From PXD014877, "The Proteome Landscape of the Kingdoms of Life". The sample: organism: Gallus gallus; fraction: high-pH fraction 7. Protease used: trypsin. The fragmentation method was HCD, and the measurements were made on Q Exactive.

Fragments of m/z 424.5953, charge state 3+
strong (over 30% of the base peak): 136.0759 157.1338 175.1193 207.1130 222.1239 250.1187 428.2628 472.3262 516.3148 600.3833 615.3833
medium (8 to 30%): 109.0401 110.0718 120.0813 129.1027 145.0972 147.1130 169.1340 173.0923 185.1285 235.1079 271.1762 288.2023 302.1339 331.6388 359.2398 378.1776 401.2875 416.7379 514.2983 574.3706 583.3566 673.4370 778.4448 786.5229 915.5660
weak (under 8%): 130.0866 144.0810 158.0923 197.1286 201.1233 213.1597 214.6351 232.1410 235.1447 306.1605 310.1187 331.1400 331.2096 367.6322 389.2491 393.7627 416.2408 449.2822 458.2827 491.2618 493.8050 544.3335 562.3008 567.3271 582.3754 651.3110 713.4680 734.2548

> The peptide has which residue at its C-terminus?
Arginine (R).

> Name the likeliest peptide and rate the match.
ALTAEIVK(cam)TIR
ID confidence: highly likely

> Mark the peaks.
a2 (157.1338) | y1-NH3 (158.0923) | y1 (175.1193) | b2 (185.1285) | y2-NH3 (271.1762) | y2 (288.2023) | y3 (389.2491) | y6++ (393.7627) | y7-H2O++ (449.2822) | y7++ (458.2827) | y8++ (493.8050) | y9++ (544.3335) | y4 (574.3706) | y5 (673.4370) | y6 (786.5229) | y7 (915.5660)

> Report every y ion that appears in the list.
y1, y2, y3, y4, y5, y6, y7, y8 and y9.

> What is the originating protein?
Lon protease homolog, mitochondrial (LONP1, P36776, Homo sapiens), residues 291 to 301; it is shared, with other genes numbering 6.